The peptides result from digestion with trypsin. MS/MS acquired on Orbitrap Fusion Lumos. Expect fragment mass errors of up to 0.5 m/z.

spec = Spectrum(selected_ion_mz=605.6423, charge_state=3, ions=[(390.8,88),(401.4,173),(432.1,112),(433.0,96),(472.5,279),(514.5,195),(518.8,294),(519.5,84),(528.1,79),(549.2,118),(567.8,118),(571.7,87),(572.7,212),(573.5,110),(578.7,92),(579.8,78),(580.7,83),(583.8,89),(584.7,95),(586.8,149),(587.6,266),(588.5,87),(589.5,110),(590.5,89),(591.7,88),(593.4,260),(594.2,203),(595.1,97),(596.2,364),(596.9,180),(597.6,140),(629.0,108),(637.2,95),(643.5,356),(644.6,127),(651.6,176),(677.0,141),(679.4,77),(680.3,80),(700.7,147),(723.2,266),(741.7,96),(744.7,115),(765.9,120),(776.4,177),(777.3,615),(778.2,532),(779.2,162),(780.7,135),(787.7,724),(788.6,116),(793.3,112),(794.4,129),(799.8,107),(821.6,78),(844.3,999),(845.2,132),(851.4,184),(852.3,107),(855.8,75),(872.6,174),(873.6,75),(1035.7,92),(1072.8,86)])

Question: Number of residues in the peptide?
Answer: Peptide length = 14 residues.

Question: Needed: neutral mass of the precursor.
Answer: From (m/z − 1.00728) × 3 we get 1813.905 Da.

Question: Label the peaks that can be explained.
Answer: 401.4 y3, 514.5 y4, 643.5 y5, 780.7 y6, 1072.8 y8, 679.4 y10 2+, 723.2 y11 2+, 787.7 y12 2+, 844.3 y13 2+, 872.6 b7, 1035.7 b8, 518.8 b8 2+, 651.6 b10 2+, 528.1 y8-H2O 2+, 472.5 y7 2+ or b11 3+, 586.8 y9 2+ or b9 2+, 873.6 b7 13C

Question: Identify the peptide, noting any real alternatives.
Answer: {"KLESWVEYHEIPER": "99%"}

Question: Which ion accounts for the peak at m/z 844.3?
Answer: It is y13 2+ at m/z 844.3: the last 13 residues (LESWVEYHEIPER), charge 2+.